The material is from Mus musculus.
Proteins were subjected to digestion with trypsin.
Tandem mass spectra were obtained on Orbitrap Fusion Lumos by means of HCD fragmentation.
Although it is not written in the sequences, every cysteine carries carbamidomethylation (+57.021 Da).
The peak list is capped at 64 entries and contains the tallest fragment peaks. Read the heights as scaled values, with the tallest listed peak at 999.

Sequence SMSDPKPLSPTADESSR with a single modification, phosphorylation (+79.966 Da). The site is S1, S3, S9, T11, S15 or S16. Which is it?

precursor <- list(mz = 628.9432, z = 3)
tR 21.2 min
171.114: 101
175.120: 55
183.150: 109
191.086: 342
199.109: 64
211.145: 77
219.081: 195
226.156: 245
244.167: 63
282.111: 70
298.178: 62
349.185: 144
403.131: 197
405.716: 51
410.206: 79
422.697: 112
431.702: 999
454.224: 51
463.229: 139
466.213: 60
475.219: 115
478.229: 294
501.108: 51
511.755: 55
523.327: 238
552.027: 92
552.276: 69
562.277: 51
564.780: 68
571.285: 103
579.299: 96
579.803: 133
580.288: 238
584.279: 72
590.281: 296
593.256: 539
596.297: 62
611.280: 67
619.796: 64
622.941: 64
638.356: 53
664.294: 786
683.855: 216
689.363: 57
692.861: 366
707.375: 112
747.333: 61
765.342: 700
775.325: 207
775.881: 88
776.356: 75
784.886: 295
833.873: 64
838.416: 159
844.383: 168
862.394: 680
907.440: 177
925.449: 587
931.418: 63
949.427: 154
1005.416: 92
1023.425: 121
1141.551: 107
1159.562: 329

The peptide is SMS(ph)DPKPLSPTADESSR, with the modification on S3. The observation of b(2) at 219.081 and y(15)^2 at 833.873 is consistent with S3 and inconsistent with S1. The fragment evidence, y(11)^2 at 580.288, y(13)^2 at 692.861 and y(11) at 1159.562, agrees with S3 but not with S9. S3 fits y(8)^2 at 431.702, y(7) at 765.342 and y(8) at 862.394; the alternative, T11, fails to.

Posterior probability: 0.99
Matched peaks:
- y(8)^2, 431.702
- y(6), 664.294
- y(7), 765.342
- y(8), 862.394
- b(9)-98, 925.449
- y(5), 593.256
- y(13)^2, 692.861
- a(2), 191.086
- y(11), 1159.562
- y(15)-98^2, 784.886
- y(4), 478.229
- internal PK, 226.156
- internal PKPLS, 523.327
- y(11)^2, 580.288
- y(13)-18^2, 683.855
- b(4)-98, 403.131
- b(2), 219.081
- y(8)-18, 844.383
- b(8)-98, 838.416
- y(9), 949.427
- y(3), 349.185
- b(9)-98^2, 463.229
- b(9), 1023.425
- y(9)^2, 475.219
- y(8)-18^2, 422.697
- internal PL-28, 183.150
- y(11)-18, 1141.551
- y(11)-18^2, 571.285
- internal PT-28, 171.114
- b(9)-18, 1005.416
- internal PL, 211.145
- parent-18^3, 622.941
- internal PT, 199.109
- y(15)^2, 833.873
- y(9)-18, 931.418
- internal PLS, 298.178
- y(7)-18, 747.333
- y(9)-18^2, 466.213
- y(1), 175.120
- b(10)-98^2, 511.755
- b(4), 501.108
- b(11)-98^2, 562.277